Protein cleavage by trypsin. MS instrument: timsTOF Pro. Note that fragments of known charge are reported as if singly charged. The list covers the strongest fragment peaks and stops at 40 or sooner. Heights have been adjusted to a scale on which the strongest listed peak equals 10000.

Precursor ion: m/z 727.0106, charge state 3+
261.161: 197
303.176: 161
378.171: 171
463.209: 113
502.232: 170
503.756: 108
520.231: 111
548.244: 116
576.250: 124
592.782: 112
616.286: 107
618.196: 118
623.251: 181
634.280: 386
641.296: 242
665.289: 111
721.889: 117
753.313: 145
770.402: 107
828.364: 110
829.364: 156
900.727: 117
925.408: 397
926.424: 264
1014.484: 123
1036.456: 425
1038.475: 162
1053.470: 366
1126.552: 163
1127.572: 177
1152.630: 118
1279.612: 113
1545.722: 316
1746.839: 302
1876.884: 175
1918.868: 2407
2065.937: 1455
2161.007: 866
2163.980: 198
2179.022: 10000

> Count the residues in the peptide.
19 residues in total.

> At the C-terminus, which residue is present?
Arginine, i.e. R.

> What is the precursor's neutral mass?
Result 2178.010 Da; calc: (m/z − 1.00728) × 3.

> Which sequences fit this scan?
IFGDLSHQLDQPGHSDEQR
Confidence in the match: 98%

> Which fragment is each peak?
b2	261.161
y2	303.176
y8^2+	463.209
y10-NH3^2+	576.250
y5	634.280
y11^2+	641.296
y7	828.364
y8	925.408
y9-NH3	1036.456
y9	1053.470
b10	1126.552
b14	1545.722
y15	1746.839
y17	1918.868
y18	2065.937
precursor	2179.022

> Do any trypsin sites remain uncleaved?
No missed sites.

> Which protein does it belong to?
Bridging integrator 3 (BIN3, Q9NQY0), residues 215 to 233.

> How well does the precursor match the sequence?
The expected m/z is 727.0103, making the error +0.4 ppm.

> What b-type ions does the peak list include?
b2, b10 and b14.